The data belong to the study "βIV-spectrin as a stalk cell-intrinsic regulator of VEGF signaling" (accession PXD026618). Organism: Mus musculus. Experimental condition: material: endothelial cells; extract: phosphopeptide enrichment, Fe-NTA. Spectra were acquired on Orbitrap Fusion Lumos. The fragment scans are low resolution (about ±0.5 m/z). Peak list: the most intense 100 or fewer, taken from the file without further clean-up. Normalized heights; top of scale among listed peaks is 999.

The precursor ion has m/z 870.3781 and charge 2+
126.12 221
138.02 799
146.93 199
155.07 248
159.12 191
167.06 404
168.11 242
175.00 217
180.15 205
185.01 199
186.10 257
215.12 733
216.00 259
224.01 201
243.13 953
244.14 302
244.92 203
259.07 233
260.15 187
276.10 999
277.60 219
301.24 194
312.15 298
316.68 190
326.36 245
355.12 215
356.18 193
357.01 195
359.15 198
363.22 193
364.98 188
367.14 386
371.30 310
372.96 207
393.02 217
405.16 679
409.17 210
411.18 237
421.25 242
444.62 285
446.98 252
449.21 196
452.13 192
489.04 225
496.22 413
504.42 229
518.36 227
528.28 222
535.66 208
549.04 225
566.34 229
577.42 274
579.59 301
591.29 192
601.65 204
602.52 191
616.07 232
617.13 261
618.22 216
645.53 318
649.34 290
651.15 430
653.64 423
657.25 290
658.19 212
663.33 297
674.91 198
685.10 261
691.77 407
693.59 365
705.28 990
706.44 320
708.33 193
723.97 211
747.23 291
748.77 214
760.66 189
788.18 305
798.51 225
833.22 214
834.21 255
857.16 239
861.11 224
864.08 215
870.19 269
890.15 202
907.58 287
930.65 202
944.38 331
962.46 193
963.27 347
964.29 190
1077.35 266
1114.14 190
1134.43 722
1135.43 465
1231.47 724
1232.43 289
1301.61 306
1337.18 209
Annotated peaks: 175.00 is y1 | 215.12 is a2 | 243.13 is b2 | 259.07 is y2-17 | 276.10 is y2 | 405.16 is y3 | 411.18 is b4-98 | 618.22 is y5 | 663.33 is b6 | 705.28 is y6 | 706.44 is y6 iso1 | 833.22 is y7 | 962.46 is y8 | 1077.35 is y9 | 1134.43 is y10 | 1135.43 is y10 iso1 | 1231.47 is y11 | 1232.43 is y11 iso1
Possible sequences:
* LEVS(ph)PGDEQSNVETR	99%
Modified residues: phosphorylation on S4 | Formula: C67H111N20O32P | Theoretical neutral mass: 1738.7411 Da | Mass error: +0.3 ppm | Explained intensity: 30% | Species: Mus musculus | Neutral mass: 1738.742 Da